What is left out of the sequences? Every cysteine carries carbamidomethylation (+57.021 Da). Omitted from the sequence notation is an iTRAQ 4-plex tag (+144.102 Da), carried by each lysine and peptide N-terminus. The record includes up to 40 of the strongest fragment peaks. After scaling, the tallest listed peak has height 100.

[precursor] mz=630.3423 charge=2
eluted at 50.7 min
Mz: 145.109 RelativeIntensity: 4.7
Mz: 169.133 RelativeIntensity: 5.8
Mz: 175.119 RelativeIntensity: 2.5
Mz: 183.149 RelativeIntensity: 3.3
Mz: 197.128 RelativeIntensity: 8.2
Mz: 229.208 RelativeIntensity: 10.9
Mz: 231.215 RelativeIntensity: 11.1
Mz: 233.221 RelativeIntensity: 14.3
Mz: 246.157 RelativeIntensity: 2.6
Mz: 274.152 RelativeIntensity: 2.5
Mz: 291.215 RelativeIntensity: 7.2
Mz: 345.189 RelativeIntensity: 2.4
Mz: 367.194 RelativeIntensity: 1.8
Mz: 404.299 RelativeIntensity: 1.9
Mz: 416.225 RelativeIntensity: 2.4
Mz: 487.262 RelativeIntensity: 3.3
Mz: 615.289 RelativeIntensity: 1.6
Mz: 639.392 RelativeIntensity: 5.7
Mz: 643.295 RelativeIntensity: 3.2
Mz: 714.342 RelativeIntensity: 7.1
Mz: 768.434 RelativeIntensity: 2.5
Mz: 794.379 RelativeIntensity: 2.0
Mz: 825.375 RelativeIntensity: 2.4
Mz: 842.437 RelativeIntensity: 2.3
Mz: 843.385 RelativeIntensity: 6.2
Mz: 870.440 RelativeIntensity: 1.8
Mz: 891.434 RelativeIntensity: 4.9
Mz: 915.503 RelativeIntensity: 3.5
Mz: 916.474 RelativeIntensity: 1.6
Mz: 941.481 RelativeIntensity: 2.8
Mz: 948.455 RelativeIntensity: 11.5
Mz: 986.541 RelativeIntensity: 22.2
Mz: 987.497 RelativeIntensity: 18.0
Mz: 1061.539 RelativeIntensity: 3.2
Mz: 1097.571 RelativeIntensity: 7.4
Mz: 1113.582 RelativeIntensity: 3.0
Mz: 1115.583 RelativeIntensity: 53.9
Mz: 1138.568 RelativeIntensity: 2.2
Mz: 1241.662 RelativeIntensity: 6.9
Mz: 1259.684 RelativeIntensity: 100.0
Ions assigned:
291.215  y1+
768.434  y6+
915.503  y7+
986.541  y8+
274.152  b1+
345.189  b2+
246.157  a1+
1259.684  parent+
145.109  intact tag
Match: EAFELAAAK, carrying a sodium ion in place of a proton (+21.982 Da) at an undetermined site
Match probability: 40%
Next best: something else [60%]
Measured neutral mass: 1258.670 Da

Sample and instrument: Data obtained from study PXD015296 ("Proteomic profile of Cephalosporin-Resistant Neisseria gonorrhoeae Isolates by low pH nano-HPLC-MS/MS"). In terms of species, the sample is from Neisseria gonorrhoeae. Sample conditions: material: cells; medium: GC agar; time: 20 h growth; extract: whole-cell lysate, tryptic peptides; itraq channels: reference strain ATCC 49226 (114) and three cephalosporin-resistant clinical isolates (115, 116, 117). Cleaved with trypsin. MS instrument: Q Exactive.